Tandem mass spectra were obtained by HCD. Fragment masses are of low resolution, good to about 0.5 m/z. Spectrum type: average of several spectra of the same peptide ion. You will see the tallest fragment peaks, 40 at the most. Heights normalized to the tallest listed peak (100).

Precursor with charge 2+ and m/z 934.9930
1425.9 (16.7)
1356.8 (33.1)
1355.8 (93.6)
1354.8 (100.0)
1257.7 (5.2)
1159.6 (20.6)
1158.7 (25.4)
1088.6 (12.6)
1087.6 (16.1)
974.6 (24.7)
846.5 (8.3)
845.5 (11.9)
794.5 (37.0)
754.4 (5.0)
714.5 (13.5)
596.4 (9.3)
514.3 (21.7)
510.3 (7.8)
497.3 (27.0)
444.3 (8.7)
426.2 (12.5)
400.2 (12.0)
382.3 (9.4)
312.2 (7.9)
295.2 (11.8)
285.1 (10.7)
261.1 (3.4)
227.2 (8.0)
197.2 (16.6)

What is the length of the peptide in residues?
Length: 18 residues.

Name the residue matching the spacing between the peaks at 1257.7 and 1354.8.
Taking the difference yields 97.1, in agreement with proline (P), residue mass 97.1.

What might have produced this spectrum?
GDGTLAPVAIEMSLPELR, secure

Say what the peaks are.
b(5)-H2O 426.2
b(5) 444.3
b(6)-H2O 497.3
y(4) 514.3
y(6) 714.5
a(9) 754.4
y(7) 845.5
y(7) M+1 846.5
y(8) 974.6
y(9) 1087.6
y(9) M+1 1088.6
y(10) 1158.7
y(10) M+1 1159.6
y(11) 1257.7
y(12) 1354.8
y(13) 1425.9